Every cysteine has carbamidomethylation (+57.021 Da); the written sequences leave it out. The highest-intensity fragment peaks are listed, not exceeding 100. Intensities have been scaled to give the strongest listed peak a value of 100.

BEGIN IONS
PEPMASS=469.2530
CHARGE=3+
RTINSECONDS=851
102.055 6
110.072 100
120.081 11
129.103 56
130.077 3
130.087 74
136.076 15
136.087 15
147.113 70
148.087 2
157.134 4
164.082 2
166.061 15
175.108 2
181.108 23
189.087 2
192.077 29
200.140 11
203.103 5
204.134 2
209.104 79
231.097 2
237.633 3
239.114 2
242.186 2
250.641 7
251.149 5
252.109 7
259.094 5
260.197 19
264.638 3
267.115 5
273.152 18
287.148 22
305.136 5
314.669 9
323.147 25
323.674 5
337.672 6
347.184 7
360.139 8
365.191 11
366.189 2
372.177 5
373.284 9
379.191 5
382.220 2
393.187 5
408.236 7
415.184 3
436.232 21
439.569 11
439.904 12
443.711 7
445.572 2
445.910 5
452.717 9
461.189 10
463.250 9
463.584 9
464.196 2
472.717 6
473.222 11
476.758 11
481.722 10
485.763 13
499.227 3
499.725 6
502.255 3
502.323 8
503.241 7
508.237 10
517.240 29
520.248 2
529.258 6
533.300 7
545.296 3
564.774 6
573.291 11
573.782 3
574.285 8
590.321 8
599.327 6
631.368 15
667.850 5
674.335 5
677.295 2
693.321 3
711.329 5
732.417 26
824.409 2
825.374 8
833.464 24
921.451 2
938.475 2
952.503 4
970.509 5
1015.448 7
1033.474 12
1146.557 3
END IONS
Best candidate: AHNIHTTEELLK
Confidence in the match: firm, 99%
Other candidates: none
Molecular formula: C61H100N18O20 | Monoisotopic mass: 1404.7361 Da | Bonds covered: 11 of 11 | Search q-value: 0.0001 | Protein match: Elongation factor Ts (tsf, P55975) | Position in protein: 104-115 | Taxon: Helicobacter pylori | Neutral mass: 1404.737 Da
Interpreted peaks:
102.06	E immonium
110.07	H immonium
129.10	y1-H2O
130.09	y1-NH3
147.11	y1
175.11	internal TT-CO
181.11	a2
203.10	internal TT
209.10	b2
231.10	internal TE
239.11	internal HT
242.19	y2-H2O
251.15	internal IH
252.11	internal HN
259.09	internal EE
260.20	y2
287.15	b5 2+
305.14	b3-H2O
323.15	b3
337.67	b6 2+
360.14	internal TEE
365.19	internal HNI
372.18	internal EEL
373.28	y3
379.19	b7-H2O 2+
408.24	a4
436.23	b4
443.71	b8-H2O 2+
445.57	y11 3+
452.72	b8 2+
461.19	internal TTEE
463.25	precursor-H2O 3+
463.58	precursor-NH3 3+
473.22	internal TEEL
476.76	y8-H2O 2+
485.76	y8 2+
502.26	internal HNIH
502.32	y4
508.24	b9-H2O 2+
517.24	b9 2+
533.30	y9-H2O 2+
545.30	a5
564.77	b10-H2O 2+
573.29	b5
573.78	b10 2+
590.32	y10-H2O 2+
599.33	y10 2+
631.37	y5
667.85	y11 2+
674.34	b6
732.42	y6
833.46	y7
952.50	y8-H2O
1033.47	b9
1146.56	b10

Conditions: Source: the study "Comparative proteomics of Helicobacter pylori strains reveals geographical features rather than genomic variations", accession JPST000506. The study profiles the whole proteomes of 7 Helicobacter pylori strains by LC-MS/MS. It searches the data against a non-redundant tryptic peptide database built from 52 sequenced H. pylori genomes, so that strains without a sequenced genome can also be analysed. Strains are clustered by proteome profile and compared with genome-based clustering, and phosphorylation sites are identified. Sample conditions: organism: Helicobacter pylori. Peptides were generated by digestion with trypsin.